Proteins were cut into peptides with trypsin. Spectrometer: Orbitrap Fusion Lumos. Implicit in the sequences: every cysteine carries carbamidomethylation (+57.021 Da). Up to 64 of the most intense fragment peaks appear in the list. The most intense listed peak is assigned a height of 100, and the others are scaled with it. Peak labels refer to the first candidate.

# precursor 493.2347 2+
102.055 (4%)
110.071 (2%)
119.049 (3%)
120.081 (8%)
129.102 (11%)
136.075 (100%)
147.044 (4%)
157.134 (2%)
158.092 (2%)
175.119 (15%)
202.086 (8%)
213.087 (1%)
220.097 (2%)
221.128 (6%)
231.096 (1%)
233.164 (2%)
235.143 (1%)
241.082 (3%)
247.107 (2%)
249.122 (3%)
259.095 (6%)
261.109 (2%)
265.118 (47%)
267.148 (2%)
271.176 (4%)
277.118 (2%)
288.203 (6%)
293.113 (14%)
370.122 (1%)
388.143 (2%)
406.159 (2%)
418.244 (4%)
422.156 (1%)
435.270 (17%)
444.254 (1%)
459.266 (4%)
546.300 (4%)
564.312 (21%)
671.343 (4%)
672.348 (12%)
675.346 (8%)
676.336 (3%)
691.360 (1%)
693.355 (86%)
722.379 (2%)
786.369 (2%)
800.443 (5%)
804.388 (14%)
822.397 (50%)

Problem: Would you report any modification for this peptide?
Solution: The answer is no.

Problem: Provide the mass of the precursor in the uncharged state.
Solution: The m/z less the proton mass (1.00728), all multiplied by 2, is 984.455 Da.

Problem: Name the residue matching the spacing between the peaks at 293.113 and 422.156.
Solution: The distance between the peaks is 129.043, which fits the residue mass of glutamate (E), 129.043.

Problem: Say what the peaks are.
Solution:
| m/z | ion |
|---|---|
| 102.055 | immonium E |
| 120.081 | immonium F |
| 136.075 | immonium Y |
| 158.092 | y1-NH3 |
| 175.119 | y1 |
| 249.122 | int EF-CO |
| 265.118 | a2 |
| 271.176 | y2-NH3 |
| 277.118 | int EF |
| 288.203 | y2 |
| 293.113 | b2 |
| 406.159 | int EEF |
| 418.244 | y3-NH3 |
| 422.156 | b3 |
| 435.270 | y3 |
| 546.300 | y4-H2O |
| 564.312 | y4 |
| 675.346 | y5-H2O |
| 693.355 | y5 |
| 804.388 | y6-H2O |
| 822.397 | y6 |

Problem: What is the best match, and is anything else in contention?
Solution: YEEEFLR (0.99)

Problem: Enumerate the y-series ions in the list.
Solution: y1, y2, y3, y4, y5 and y6.

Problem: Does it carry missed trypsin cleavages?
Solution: Count: 0.

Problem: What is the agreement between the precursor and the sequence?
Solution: Taking 493.2349 as the calculated m/z, the error equals -0.4 ppm.

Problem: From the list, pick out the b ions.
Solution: b2 and b3.